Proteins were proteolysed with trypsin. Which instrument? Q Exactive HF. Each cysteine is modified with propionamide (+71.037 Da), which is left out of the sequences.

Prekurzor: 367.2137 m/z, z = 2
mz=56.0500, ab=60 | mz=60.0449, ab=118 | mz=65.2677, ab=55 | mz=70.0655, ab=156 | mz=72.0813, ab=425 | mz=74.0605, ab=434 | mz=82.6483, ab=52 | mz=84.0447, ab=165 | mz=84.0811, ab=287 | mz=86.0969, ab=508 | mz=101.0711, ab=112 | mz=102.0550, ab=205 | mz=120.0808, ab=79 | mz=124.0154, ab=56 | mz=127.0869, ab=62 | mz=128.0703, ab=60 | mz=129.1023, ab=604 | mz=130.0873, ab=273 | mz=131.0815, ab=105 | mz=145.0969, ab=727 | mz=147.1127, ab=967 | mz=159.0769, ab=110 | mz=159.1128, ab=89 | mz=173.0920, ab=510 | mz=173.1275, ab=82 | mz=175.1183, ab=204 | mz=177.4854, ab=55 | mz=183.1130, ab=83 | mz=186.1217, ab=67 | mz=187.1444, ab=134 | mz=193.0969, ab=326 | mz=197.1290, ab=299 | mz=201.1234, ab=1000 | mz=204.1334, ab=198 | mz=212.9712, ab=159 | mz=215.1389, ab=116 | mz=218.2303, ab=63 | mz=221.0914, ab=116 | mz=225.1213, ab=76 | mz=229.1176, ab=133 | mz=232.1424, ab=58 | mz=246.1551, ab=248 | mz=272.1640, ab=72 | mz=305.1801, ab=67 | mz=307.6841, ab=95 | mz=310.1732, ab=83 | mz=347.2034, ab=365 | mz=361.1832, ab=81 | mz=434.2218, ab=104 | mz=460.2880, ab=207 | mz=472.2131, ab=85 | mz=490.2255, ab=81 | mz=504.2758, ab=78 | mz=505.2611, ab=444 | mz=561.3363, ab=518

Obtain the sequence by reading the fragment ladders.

The neutral mass calculated from the precursor m/z 367.2137 and charge 2+ is 732.413 Da.

y series (read from the C-terminus; start 19.018, water plus a proton):
y1 175.1183: +156.1005 = R
y2 246.1551: +71.0368 = A
y3 347.2034: +101.0483 = T
y4 460.2880: +113.0846 = L/I
y5 561.3363: +101.0483 = T
Gap from the last y ion to MH+: 172.08 = a gap consistent with A + T

Putting the steps together: <gap 172.08>TLTAR. This is not a full sequence. L is written for L/I.

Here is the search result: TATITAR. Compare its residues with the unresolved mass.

172.08 = TA (calculated 172.085)
Peptide mass: 732.413 Da (calculated).

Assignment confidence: 98%
Labelled peaks:
m/z 145.0969: a2
m/z 561.3363: y5
m/z 173.0920: b2
m/z 86.0969: Imm-L/I
m/z 74.0605: a1
m/z 347.2034: y3
m/z 246.1551: y2
m/z 460.2880: y4
m/z 175.1183: y1
m/z 307.6841: y6-H2O++
m/z 272.1640: y5-H2O++